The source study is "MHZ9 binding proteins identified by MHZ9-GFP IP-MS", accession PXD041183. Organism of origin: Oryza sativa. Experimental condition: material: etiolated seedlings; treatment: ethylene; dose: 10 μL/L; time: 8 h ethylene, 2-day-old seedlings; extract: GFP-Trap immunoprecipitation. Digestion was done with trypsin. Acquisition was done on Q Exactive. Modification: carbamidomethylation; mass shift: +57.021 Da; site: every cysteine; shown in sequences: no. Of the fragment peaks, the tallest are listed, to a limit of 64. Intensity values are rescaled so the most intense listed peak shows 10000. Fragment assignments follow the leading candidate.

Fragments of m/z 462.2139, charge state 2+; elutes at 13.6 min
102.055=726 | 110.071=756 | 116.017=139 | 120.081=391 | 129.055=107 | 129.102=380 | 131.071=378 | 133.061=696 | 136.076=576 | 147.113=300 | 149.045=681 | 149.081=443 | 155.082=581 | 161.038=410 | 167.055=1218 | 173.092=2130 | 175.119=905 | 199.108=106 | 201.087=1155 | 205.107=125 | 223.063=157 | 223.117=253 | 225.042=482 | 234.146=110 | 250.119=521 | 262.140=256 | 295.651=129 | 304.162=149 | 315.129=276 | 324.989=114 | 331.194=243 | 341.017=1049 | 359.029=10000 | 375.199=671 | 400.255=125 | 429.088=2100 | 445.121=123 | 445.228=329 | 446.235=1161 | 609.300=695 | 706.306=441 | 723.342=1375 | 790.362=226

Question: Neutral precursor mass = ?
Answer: Result 922.413 Da; calc: (m/z − 1.00728) × 2.

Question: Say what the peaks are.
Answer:
| m/z | ion |
|---|---|
| 102.055 | Imm-E |
| 136.076 | Imm-Y |
| 173.092 | a2 |
| 175.119 | y1 |
| 201.087 | b2 |
| 304.162 | y2 |
| 315.129 | b3 |
| 375.199 | y3 |
| 446.235 | y4 |
| 609.300 | y5 |
| 723.342 | y6 |

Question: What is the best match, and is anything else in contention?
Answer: AENYAAER - 99%

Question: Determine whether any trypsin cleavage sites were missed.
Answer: No missed sites.

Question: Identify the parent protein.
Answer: Os07g0124900 protein (Os07g0124900, Q84J76), residues 61 to 68; the same sequence is also encoded elsewhere (other genes: 1).

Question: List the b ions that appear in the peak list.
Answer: b2 and b3.

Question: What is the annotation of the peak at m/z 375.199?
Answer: m/z 375.199: y3, the last 3 residues (AER), charge 1+.